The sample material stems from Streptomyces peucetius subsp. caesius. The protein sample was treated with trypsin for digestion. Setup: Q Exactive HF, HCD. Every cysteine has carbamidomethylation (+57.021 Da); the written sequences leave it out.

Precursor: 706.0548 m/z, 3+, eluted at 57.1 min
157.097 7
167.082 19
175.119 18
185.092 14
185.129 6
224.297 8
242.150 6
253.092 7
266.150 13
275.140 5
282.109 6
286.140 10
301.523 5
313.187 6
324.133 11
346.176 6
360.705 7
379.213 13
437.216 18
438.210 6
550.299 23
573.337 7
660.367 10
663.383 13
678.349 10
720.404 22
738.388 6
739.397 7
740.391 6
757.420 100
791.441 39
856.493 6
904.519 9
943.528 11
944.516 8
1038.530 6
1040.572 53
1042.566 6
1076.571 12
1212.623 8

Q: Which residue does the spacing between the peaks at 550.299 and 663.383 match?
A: Taking the difference yields 113.084, in agreement with leucine or isoleucine (L/I), residue mass 113.084.

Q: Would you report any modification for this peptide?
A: No.

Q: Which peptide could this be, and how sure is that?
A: {"HDAILLGAIGDPSVPSGVLER": 0.99}

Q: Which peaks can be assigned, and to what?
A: 157.097 [internal GV], 167.082 [internal PS-H2O], 175.119 [y1], 185.092 [internal PS], 185.129 [internal AI], 242.150 [internal LGA], 253.092 [b2], 286.140 [internal IGD], 324.133 [b3], 360.705 [b7²⁺], 379.213 [y7²⁺], 437.216 [b4], 550.299 [b5], 573.337 [y5], 660.367 [y6], 663.383 [b6], 720.404 [b7], 740.391 [y7-NH3], 757.420 [y7], 791.441 [b8], 856.493 [y8], 904.519 [b9], 943.528 [y9], 1040.572 [y10], 1076.571 [b11], 1212.623 [y12]

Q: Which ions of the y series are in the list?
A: y1, y5, y6, y7, y8, y9, y10 and y12.

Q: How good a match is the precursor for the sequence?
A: The computed m/z is 706.0514; the error is therefore +4.8 ppm.

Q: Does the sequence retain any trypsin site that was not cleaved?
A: Zero.

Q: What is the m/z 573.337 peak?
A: What appears at m/z 573.337 is y5, namely the last 5 residues (GVLER), charge 1+.